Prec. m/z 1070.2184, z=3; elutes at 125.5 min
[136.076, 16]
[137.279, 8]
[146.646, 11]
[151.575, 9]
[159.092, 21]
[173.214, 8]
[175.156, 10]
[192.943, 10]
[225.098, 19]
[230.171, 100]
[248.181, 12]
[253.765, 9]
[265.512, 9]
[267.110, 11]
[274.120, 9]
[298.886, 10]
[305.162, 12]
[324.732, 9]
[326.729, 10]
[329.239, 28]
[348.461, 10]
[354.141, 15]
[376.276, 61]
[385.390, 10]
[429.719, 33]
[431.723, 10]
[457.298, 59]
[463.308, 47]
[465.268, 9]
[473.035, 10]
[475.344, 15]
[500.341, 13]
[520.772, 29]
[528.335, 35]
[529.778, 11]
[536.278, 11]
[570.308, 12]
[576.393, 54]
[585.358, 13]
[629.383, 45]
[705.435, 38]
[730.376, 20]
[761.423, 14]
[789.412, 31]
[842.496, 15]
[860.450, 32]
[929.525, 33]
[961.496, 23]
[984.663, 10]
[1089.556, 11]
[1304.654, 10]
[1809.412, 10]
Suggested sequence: (tmt)-VQATC(cam)ATQGTGLYDGLDWLSHELSK(tmt), 99%
Formula: C135[13C]8H224N34[15N]2O45S; Calculated mass: 3207.6276 Da; Mass error: +1.8 ppm; Matched intensity: 69%; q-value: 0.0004; Protein's organism: Mus musculus; Precursor neutral mass: 3207.633 Da; Order taken from the database: G9-G11, L12-L19
Annotation: {"Imm-Y": 136.076, "Imm-W": 159.092, "int. SH": 225.098, "tag ion": 230.171, "int. HE": 267.110, "b1": 329.239, "int. SHE": 354.141, "y1": 376.276, "b2": 457.298, "y2": 463.308, "y6 2+": 465.268, "a3": 500.341, "b3": 528.335, "y3": 576.393, "b4": 629.383, "y4": 705.435, "a5": 761.423, "b5": 789.412, "y5": 842.496, "b6": 860.450, "y6": 929.525, "b7": 961.496, "b8": 1089.556, "b11": 1304.654}

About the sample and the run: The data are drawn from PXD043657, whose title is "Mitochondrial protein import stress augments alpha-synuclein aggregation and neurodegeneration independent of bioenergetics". The sample originates from Mus musculus. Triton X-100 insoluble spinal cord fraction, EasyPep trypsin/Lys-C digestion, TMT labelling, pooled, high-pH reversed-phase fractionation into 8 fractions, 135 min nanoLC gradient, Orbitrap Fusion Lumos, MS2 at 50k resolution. Sample conditions: material: spinal cord, Triton X-100 insoluble fraction; extract: 0.5% Triton X-100 insoluble fraction. Digestion of the proteins employed trypsin. The peptides were measured on Orbitrap Fusion Lumos.